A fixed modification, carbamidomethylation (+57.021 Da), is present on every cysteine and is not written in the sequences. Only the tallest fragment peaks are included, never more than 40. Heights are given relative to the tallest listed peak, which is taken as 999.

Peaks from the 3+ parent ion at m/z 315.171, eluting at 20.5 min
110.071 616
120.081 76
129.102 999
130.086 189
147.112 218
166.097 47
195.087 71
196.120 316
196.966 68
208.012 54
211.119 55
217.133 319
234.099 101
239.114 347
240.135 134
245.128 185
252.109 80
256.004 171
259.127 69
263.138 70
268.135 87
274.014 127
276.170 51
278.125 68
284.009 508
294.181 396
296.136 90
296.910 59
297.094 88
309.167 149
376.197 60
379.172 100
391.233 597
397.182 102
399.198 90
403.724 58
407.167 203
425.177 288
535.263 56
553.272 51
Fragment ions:
147.112 y1 +K
294.181 y2 +F
391.233 y3 +P
196.120 y3^2+
403.724 y7^2+
239.114 b2 +HT
296.136 b3 +G
425.177 b4 +E
553.272 b5 +K
399.198 b7^2+ +PF
129.102 y1-18
130.086 y1-17
276.170 y2-18
278.125 b3-18
407.167 b4-18
535.263 b5-18
268.135 b5-18^2+
211.119 a2
397.182 a4
309.167 p-18^3+
217.133 int. PF-28
245.128 int. PF
110.071 Imm-H
120.081 Imm-F
Suggested sequence: HTGEKPFK
Est. probability: 99%
PTMs: none | Monoisotopic mass: 942.4923 Da | Bonds covered: 7 of 7 | Residues the ladder does not order: none

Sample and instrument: Material from Homo sapiens was analysed. Fragmentation was carried out by HCD.